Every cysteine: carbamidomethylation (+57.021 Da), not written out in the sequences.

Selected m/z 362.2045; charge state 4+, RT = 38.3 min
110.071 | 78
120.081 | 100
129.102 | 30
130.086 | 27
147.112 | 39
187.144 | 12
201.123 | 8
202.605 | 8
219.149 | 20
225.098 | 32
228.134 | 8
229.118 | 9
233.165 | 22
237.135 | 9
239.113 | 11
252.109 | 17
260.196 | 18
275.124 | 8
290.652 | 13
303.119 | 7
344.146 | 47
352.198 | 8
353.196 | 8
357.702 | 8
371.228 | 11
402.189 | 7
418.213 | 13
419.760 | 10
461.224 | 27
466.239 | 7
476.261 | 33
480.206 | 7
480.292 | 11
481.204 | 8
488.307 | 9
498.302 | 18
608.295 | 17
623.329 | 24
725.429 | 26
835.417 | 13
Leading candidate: SHHVFLNLHTLK
How sure: firm
Runners-up: none
Precursor error: -3.5 ppm
Share of listed intensity explained: 72%
Cleavages seen: 8 of 11
Source protein: Ubiquitin carboxyl-terminal hydrolase 39 (USP39, Q53GS9)
Location: 160-171
Taxon: Homo sapiens
Peaks accounted for:
110.071 | 78 [immonium H]
120.081 | 100 [immonium F]
129.102 | 30 [y1-H2O]
130.086 | 27 [y1-NH3]
147.112 | 39 [y1]
187.144 | 12 [unassigned]
201.123 | 8 [unassigned]
202.605 | 8 [unassigned]
219.149 | 20 [unassigned]
225.098 | 32 [b2]
228.134 | 8 [internal LN]
229.118 | 9 [unassigned]
233.165 | 22 [unassigned]
237.135 | 9 [internal HV]
239.113 | 11 [internal HT]
252.109 | 17 [unassigned]
260.196 | 18 [y2]
275.124 | 8 [internal HH]
290.652 | 13 [unassigned]
303.119 | 7 [unassigned]
344.146 | 47 [b3-H2O]
352.198 | 8 [internal LHT]
353.196 | 8 [unassigned]
357.702 | 8 [parent-H2O^4+]
371.228 | 11 [unassigned]
402.189 | 7 [unassigned]
418.213 | 13 [b7^2+]
419.760 | 10 [y7^2+]
461.224 | 27 [b4]
466.239 | 7 [b8-NH3^2+]
476.261 | 33 [unassigned]
480.206 | 7 [unassigned]
480.292 | 11 [y4-H2O]
481.204 | 8 [unassigned]
488.307 | 9 [unassigned]
498.302 | 18 [y4]
608.295 | 17 [b5]
623.329 | 24 [unassigned]
725.429 | 26 [y6]
835.417 | 13 [b7]

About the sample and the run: Taxon: Homo sapiens. Fragmentation | HCD.